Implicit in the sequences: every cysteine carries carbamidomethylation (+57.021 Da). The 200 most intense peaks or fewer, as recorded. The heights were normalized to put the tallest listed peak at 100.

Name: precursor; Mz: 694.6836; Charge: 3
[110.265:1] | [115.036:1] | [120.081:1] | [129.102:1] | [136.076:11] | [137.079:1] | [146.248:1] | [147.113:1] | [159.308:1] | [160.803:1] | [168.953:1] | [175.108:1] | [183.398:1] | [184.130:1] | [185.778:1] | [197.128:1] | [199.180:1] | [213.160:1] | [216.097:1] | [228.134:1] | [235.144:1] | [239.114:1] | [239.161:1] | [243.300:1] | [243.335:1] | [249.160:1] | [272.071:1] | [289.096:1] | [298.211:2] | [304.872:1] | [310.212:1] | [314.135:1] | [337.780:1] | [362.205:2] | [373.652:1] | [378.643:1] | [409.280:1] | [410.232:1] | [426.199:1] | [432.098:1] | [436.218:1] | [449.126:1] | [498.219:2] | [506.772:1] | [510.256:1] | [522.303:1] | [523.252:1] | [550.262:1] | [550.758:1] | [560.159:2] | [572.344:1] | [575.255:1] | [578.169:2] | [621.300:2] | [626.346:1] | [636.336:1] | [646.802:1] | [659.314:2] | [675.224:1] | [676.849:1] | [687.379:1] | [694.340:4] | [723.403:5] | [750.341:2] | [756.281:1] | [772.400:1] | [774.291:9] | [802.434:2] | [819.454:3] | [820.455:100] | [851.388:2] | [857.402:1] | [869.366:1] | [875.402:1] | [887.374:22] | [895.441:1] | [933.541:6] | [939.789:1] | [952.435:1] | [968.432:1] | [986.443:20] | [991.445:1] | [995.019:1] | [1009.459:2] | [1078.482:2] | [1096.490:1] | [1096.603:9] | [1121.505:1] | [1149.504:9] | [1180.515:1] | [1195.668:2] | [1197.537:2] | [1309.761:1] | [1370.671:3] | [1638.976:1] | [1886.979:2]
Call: ECCQPVLVYIPPQAELR[Label:13C(6)15N(4)] [high]
Molecular formula: C85[13C]6H146N20[15N]4O27S2; Mass error: -1.1 ppm; Bonds covered: 10 of 16; Organism: Homo sapiens
Peak assignments: 820.455 (y7) | 887.374 (b7) | 986.443 (b8) | 136.076 (imm(Y)) | 1149.504 (b9) | 774.291 (b6) | 1096.603 (y9) | 933.541 (y8) | 723.403 (y6) | 1195.668 (y10) | 560.159 (b4-H2O) | 298.211 (y2) | 578.169 (b4) | 362.205 (y6++) | 869.366 (b7-H2O) | 572.344 (int. PVLVY) | 1121.505 (a9) | 197.128 (int. PV) | 756.281 (b6-H2O) | 968.432 (b8-H2O) | 289.096 (int. CQ) | 137.079 (imm(Y) 13C) | 310.212 (int. PVL) | 272.071 (b2-H2O) | 426.199 (int. PQAE) | 449.126 (int. CCQ) | 636.336 (int. PPQAEL) | 626.346 (y5) | 213.160 (int. VL) | 523.252 (int. PPQAE) | 409.280 (int. PVLV) | 675.224 (b5) | 432.098 (b3-H2O)

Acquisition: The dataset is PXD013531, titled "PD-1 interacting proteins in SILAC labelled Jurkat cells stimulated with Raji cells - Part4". The specimen is from Homo sapiens. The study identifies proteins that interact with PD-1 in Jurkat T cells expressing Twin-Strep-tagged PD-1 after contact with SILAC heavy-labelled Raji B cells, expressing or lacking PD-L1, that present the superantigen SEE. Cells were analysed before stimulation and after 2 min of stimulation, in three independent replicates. The sample: strain: Jurkat T cells with heavy-labelled Raji B cells; material: PD-1-OST affinity-purified complexes from cell lysate; extract: Strep-Tactin affinity purification. The sample was digested using trypsin. Analysis was carried out on Orbitrap Fusion Lumos. The software merged each recognised isotope cluster into one peak at charge 1.